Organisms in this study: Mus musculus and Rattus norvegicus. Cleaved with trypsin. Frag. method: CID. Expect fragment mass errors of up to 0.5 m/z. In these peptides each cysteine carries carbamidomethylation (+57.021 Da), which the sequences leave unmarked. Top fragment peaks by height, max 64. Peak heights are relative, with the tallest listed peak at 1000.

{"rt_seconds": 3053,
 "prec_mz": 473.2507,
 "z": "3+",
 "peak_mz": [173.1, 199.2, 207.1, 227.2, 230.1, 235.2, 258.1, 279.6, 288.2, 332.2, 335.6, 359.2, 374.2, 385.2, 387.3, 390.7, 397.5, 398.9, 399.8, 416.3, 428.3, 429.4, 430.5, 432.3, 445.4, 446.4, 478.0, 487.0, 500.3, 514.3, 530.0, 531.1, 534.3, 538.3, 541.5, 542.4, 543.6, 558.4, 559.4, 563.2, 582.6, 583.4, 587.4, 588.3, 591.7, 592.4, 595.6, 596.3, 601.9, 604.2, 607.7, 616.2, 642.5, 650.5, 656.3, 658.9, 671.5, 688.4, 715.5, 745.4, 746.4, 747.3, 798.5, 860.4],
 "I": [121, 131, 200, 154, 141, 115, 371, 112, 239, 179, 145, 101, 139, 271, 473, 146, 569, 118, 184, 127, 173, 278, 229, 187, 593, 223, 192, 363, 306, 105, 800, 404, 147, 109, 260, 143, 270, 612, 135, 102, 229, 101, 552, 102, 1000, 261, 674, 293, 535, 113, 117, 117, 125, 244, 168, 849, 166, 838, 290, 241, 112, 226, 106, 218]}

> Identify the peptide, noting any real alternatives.
IESADACLILANK, confident

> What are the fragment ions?
332.2,y(3)+
374.2,b(7)++
416.3,y(7)++
428.3,y(4)-NH3+
445.4,y(4)+
446.4,y(4)+ iso1
558.4,y(5)+
559.4,y(5)+ iso1
587.4,b(6)+
671.5,y(6)+
747.3,b(7)+
860.4,b(8)+

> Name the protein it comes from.
Calcium-activated potassium channel subunit alpha-1 (Kcnma1, Q08460, Mus musculus), residues 481 to 493 (other genes whose proteins hold it: 2).

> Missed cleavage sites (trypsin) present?
Missed cleavages: none.

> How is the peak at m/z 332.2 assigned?
m/z 332.2 is identified as y(3)+, representing the last 3 residues (ANK), charge 1+.